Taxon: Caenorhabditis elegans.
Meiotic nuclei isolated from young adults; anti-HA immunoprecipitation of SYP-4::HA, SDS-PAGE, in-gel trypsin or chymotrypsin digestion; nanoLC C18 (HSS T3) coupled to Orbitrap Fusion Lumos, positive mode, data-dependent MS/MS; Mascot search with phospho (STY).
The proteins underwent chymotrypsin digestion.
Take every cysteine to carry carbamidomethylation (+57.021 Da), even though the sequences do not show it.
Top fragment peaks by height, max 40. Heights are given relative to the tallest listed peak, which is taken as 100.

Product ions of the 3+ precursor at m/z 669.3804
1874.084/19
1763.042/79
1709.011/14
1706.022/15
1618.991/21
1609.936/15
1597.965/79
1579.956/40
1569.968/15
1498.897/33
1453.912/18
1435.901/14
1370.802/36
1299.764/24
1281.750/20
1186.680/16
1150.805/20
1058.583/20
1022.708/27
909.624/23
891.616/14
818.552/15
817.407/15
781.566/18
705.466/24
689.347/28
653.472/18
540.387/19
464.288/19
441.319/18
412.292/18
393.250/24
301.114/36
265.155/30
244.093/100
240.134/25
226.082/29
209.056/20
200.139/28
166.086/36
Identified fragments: [(166.086, "y1+"), (265.155, "y2+"), (393.250, "y3+"), (464.288, "y4+"), (705.466, "y6+"), (818.552, "y7+"), (1618.991, "y14+"), (1706.022, "y15+"), (1763.042, "y16+"), (244.093, "b2+"), (301.114, "b3+"), (1874.084, "y17-NH3+"), (226.082, "b2-H2O+"), (200.139, "internal-AK"), (412.292, "internal-IAKV"), (441.319, "internal-KIAK")]
Sequences that fit:
  DQGSSSEKIQKLKIAKVF, high
Mods: none; Chemical formula: C89H152N24O28; Calculated monoisotopic mass: 2005.1208 Da; Precursor error: -0.7 ppm; Bonds covered: 9 of 17; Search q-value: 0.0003; Precursor neutral mass: 2005.119 Da